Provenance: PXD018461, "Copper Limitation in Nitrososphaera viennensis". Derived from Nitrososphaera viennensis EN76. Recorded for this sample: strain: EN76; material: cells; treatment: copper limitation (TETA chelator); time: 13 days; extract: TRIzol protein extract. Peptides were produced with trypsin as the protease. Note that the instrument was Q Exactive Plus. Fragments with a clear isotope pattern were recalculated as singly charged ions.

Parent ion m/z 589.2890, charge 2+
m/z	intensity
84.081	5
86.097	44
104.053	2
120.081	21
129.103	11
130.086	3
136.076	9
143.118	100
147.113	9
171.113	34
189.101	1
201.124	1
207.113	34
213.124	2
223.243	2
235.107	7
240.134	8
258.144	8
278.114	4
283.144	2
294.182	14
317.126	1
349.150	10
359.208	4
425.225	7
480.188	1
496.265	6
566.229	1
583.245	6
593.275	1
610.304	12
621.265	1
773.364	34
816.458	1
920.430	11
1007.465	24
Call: GLSFYNAMFK (confidence 99%)
Modified residues: none; Molecular formula: C56H80N12O14S; Monoisotopic mass: 1176.5638 Da; Precursor mass error: -0.3 ppm; Matched intensity: 96%; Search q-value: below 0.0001; Organism: Nitrososphaera viennensis; Measured neutral mass: 1176.563 Da; Order taken from the database: G1-L2
Fragment annotation:
84.081	5	imm(K-NH3)
86.097	44	imm(L/I)
104.053	2	imm(M)
120.081	21	imm(F)
129.103	11	y(1)-H2O
130.086	3	y(1)-NH3
136.076	9	imm(Y)
143.118	100	a(2)
147.113	9	y(1)
171.113	34	b(2)
189.101	1	n/a
201.124	1	internal LS
207.113	34	internal SF-CO
213.124	2	n/a
223.243	2	n/a
235.107	7	internal SF
240.134	8	b(3)-H2O
258.144	8	b(3)
278.114	4	internal YN
283.144	2	n/a
294.182	14	y(2)
317.126	1	internal NAM
349.150	10	internal YNA
359.208	4	n/a
425.225	7	y(3)
480.188	1	internal YNAM
496.265	6	y(4)
566.229	1	n/a
583.245	6	n/a
593.275	1	y(5)-NH3
610.304	12	y(5)
621.265	1	n/a
773.364	34	y(6)
816.458	1	n/a
920.430	11	y(7)
1007.465	24	y(8)